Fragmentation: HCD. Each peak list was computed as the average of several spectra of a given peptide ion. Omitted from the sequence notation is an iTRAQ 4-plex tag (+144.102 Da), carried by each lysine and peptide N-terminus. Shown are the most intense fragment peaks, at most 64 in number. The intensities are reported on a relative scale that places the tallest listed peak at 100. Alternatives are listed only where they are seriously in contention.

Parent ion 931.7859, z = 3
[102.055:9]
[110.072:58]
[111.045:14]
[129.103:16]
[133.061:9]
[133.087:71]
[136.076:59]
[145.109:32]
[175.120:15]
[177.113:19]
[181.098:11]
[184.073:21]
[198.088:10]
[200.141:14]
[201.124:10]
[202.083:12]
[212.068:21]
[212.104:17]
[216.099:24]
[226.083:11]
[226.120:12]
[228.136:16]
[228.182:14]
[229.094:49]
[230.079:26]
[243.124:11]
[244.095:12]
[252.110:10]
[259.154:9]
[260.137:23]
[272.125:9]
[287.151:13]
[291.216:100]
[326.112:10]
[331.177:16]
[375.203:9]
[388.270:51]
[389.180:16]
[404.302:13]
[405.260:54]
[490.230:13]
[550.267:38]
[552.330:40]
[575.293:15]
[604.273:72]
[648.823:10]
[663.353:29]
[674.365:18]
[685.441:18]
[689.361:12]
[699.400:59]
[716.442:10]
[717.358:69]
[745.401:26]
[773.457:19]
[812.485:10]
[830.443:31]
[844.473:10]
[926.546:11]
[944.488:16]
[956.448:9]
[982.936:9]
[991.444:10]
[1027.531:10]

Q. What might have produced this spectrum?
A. DETNIINTHNNNNNDNIFFNK (99%)

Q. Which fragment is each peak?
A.
291.216: y1
405.260: y2
552.330: y3
699.400: y4
812.485: y5
260.137: b1
389.180: b2
490.230: b3
604.273: b4
717.358: b5
830.443: b6
944.488: b7
648.823: b10^2
991.444: b16^2
1027.531: b8-H2O
982.936: b16-NH3^2
689.361: a5
198.088: int(TN-H2O)
200.141: int(NI-CO)
202.083: int(ND-CO)
216.099: int(TN)
228.136: int(NI)
229.094: int(NN)
230.079: int(ND)
252.110: int(HN)
375.203: int(NIF)
102.055: imm(E)
110.072: imm(H)
145.109: whole tag

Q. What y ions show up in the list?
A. y1, y2, y3, y4 and y5.

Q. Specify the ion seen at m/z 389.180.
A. m/z 389.180 corresponds to b2, i.e. the first 2 residues (DE), charge 1+.

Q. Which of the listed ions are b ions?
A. b1, b2, b3, b4, b5, b6, b7, b10 and b16.